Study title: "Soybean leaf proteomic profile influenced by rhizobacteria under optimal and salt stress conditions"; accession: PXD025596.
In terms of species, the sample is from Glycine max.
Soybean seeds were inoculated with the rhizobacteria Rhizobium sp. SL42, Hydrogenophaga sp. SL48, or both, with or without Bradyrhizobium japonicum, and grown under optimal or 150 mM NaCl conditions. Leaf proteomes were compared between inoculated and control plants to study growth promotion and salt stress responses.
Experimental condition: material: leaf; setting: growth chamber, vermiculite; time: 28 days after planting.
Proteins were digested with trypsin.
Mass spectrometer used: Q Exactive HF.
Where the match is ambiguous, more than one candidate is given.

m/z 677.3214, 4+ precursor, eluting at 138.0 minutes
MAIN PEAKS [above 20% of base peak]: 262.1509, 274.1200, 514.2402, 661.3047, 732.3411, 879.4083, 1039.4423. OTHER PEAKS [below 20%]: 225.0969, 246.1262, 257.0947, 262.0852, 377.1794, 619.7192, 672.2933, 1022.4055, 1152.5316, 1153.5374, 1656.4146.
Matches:
1) LC[Carbamidomethyl]NM[Oxidation]DIISHVQQVIC[Carbamidomethyl]FAFHDSR	90%
Elemental formula: C116H180N34O35S3 | Precursor mass error: +1.9 ppm | Explained intensity: 91% | Backbone bonds with an ion: 9 of 21 | Precursor neutral mass: 2705.256 Da
Marked peaks:
mz,ion
262.1509,y2
1039.4423,y8
732.3411,y6
661.3047,y5
879.4083,y7
514.2402,y4
274.1200,b2
1153.5374,y9 iso1
1152.5316,y9
225.0969,int SH
1022.4055,y8-NH3
377.1794,y3
246.1262,a2
262.0852,int NM[Oxidation]